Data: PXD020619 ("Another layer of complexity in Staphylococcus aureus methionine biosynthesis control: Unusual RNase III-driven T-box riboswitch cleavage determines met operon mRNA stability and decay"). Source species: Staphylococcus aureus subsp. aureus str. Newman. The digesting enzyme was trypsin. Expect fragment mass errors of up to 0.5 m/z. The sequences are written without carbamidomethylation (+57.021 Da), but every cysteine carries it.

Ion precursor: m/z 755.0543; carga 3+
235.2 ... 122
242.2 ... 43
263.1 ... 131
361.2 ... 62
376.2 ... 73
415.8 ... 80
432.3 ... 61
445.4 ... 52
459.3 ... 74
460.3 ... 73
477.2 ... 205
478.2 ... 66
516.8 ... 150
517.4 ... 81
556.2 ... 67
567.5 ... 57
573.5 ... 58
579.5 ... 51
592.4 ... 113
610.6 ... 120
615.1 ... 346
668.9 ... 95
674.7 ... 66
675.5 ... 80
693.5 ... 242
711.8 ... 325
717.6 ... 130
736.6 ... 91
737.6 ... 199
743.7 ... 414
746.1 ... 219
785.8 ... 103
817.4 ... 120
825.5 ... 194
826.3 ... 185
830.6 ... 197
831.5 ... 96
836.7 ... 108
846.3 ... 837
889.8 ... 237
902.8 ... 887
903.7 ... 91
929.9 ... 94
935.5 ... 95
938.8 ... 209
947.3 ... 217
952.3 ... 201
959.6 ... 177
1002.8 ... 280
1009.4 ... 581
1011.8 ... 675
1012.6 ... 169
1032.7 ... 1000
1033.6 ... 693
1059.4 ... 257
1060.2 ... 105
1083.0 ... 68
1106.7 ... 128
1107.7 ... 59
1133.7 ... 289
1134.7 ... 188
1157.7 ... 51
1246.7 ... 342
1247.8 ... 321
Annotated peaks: 445.4 is y4 | 592.4 is y5 | 693.5 is y6 | 830.6 is y7 | 415.8 is y7 2+ | 959.6 is y8 | 1106.7 is y9 | 610.6 is y10 2+ | 825.5 is y14 2+ | 889.8 is y15 2+ | 947.3 is y16 2+ | 1011.8 is y17 2+ | 242.2 is b2 | 1157.7 is b10 | 579.5 is b10 2+ | 785.8 is b13 2+ | 836.7 is b14 2+ | 1059.4 is b18 2+ | 717.6 is b12 2+ or y18 3+ | 938.8 is b16 2+ or y16-NH3 2+ | 831.5 is y7 isotope | 1107.7 is y9 isotope
Leading candidate: LQEDKGMIELFEHTFGLQK (very strong, 99%)
Mods: none
Chemical formula: C102H159N25O31S
Theoretical neutral mass: 2262.1355 Da
Share of listed intensity explained: 27%
Source protein: Uncharacterized protein (NWMN_2557, A0A0H3KAQ6)
Position in protein: 23-41